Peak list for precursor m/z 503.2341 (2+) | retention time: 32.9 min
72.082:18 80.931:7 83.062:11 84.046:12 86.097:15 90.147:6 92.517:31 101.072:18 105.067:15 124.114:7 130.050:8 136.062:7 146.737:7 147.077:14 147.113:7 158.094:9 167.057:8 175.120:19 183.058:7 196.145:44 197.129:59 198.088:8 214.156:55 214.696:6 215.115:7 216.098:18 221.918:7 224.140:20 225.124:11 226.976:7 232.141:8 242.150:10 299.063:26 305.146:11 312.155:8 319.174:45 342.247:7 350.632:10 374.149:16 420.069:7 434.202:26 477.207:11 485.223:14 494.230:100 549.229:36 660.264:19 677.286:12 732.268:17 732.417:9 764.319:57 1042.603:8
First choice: QLSQDDSGR (0.99)
Mods: none; Chemical formula: C38H64N14O18; Calculated mass: 1004.4523 Da; Precursor mass error: +1.3 ppm; Bonds covered: 7 of 8; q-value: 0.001; Observed mass: 1004.454 Da; Cleavage: one end was not made by the enzyme; Residues the ladder does not order: Q1-L2
Interpreted peaks: 84.046 (immonium Q-NH3); 86.097 (immonium L/I); 101.072 (a1); 158.094 (y1-NH3); 175.120 (y1); 198.088 (int SQ-H2O); 214.156 (a2); 215.115 (y2-NH3); 216.098 (int SQ); 224.140 (b2-H2O); 225.124 (b2-NH3); 232.141 (y2); 242.150 (b2); 312.155 (b3-NH3); 319.174 (y3); 374.149 (y7-NH3²⁺); 434.202 (y4); 494.230 (parent-H2O²⁺); 549.229 (y5); 660.264 (y6-NH3); 677.286 (y6); 764.319 (y7)

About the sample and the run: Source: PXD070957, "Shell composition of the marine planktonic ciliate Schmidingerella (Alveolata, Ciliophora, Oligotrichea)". About 500–700 shells per sample digested in TEAB with proteinase K plus trypsin, proteinase K alone, or elastase; C18 tip cleanup; nanoUHPLC on an Aurora C18 column; Q Exactive HCD data-dependent acquisition at three scan ranges. Conditions of this sample: organism: Schmidingerella; strain: SPMC 176; material: shells; medium: artificial seawater with f/2 medium, fed Heterocapsa triquetra and Isochrysis galbana; extract: proteinase K then trypsin digest. The digest was prepared with trypsin. Which instrument and fragmentation? Q Exactive and HCD.